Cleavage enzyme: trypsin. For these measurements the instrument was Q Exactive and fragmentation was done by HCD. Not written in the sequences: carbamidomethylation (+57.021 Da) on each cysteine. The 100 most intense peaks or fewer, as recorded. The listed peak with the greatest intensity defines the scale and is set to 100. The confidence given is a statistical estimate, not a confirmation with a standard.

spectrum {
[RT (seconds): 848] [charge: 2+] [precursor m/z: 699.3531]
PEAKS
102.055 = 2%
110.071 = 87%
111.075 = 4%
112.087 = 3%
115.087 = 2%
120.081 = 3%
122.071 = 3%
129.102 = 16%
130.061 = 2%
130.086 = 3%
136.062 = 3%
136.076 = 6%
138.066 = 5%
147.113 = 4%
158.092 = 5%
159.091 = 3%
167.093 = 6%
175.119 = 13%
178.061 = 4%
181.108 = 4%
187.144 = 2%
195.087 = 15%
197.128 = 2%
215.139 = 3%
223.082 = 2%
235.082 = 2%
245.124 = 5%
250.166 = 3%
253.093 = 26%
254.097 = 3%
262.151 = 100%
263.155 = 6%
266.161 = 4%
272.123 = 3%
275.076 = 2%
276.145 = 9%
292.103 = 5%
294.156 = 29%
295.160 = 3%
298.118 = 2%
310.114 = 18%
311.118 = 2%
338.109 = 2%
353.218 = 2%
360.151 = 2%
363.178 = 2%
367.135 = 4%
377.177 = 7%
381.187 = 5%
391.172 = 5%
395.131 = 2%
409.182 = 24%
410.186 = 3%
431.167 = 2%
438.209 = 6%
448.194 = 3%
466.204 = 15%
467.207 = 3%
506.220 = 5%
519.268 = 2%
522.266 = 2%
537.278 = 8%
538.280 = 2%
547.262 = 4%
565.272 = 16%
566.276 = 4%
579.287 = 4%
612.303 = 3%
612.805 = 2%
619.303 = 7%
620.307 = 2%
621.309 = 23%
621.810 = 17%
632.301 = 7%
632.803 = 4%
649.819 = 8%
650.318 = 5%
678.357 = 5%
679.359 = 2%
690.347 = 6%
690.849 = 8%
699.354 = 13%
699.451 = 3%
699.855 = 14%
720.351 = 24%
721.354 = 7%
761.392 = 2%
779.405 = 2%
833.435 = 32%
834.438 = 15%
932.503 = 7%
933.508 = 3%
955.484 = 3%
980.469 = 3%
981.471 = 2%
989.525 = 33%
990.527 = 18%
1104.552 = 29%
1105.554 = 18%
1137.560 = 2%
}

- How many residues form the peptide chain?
  A total of 13 residues.

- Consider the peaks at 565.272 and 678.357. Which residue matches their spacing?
  Delta = 113.085; match: leucine or isoleucine (L/I) (residue mass 113.084).

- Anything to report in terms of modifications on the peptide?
  Negative.

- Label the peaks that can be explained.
  102.055: imm E | 110.071: imm H | 111.075: imm H+i | 112.087: imm R-NH3 | 129.102: a2 | 158.092: y1-NH3 | 167.093: GH-CO internal | 175.119: y1 | 187.144: IT-CO internal | 195.087: GH internal | 197.128: IT-H2O internal | 215.139: IT internal | 245.124: y2-NH3 | 253.093: HD internal | 254.097: HD internal+i | 262.151: y2 | 263.155: y2+i | 266.161: a3 | 272.123: DGV internal | 276.145: b3-H2O | 294.156: b3 | 295.160: b3+i | 310.114: GHD internal | 311.118: GHD internal+i | 360.151: y3-NH3 | 367.135: GHDG internal | 377.177: y3 | 381.187: a4 | 391.172: b4-H2O | 409.182: b4 | 410.186: b4+i | 438.209: a5 | 448.194: b5-H2O | 466.204: b5 | 467.207: b5+i | 506.220: y4 | 537.278: a6 | 538.280: a6+i | 547.262: b6-H2O | 565.272: b6 | 566.276: b6+i | 612.303: b12^2 | 612.805: b12^2+i | 619.303: y5 | 620.307: y5+i | 621.309: y11^2 | 621.810: y11^2+i | 649.819: y12^2 | 650.318: y12^2+i | 678.357: b7 | 679.359: b7+i | 690.347: precursor-H2O^2 | 690.849: precursor-H2O^2+i | 699.354: precursor^2 | 699.855: precursor^2+i | 720.351: y6 | 721.354: y6+i | 761.392: b8-H2O | 779.405: b8 | 833.435: y7 | 834.438: y7+i | 932.503: y8 | 933.508: y8+i | 989.525: y9 | 990.527: y9+i | 1104.552: y10 | 1105.554: y10+i

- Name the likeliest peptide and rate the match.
  VGHDGVITIEDSR
Posterior probability: 99%

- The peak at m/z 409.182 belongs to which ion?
  m/z 409.182 is b4: the first 4 residues (VGHD), charge 1+.

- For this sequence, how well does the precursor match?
  The expected m/z is 699.3546, making the error -2.2 ppm.

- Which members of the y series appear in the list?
  y1, y2, y3, y4, y5, y6, y7, y8, y9, y10, y11 and y12.